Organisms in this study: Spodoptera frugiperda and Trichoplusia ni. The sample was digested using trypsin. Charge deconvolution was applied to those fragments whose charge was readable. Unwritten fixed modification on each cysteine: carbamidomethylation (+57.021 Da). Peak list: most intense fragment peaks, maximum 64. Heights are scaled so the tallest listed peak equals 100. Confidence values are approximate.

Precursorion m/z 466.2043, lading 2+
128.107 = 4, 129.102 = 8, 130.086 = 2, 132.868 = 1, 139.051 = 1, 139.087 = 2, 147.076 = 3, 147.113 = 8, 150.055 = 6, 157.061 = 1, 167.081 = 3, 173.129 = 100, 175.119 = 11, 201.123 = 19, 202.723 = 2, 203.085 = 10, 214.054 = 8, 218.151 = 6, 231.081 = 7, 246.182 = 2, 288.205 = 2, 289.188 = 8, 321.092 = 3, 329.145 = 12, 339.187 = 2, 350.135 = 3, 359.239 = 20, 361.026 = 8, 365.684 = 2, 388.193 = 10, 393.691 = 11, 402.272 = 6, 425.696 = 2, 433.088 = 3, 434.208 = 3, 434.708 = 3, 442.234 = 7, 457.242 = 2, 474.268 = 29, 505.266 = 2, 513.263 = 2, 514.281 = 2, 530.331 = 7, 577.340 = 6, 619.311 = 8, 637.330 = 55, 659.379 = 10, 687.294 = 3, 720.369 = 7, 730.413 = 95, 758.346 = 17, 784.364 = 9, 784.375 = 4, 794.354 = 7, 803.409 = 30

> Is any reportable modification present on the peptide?
Modified: yes (oxidation on M1 and oxidation on M2).

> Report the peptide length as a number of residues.
7 amino acid residues.

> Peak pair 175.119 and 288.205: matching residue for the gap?
Subtraction gives 113.086, which matches the residue mass of leucine or isoleucine (L/I) (113.084).

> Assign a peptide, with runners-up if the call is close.
M(+15.99)M(+15.99)YDALR
Est. probability: 99%
Alternative assignments: none

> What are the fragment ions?
175.119 y1 | 231.081 b2-CH4SO | 288.205 y2 | 350.135 internal YDA | 359.239 y3 | 434.208 precursor-CH4SO²⁺ | 434.708 precursor-CH4SO²⁺ iso1 | 457.242 y4-NH3 | 474.268 y4 | 619.311 y5-H2O | 637.330 y5 | 720.369 y6-CH4SO | 784.364 y6

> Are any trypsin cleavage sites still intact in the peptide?
No missed cleavages.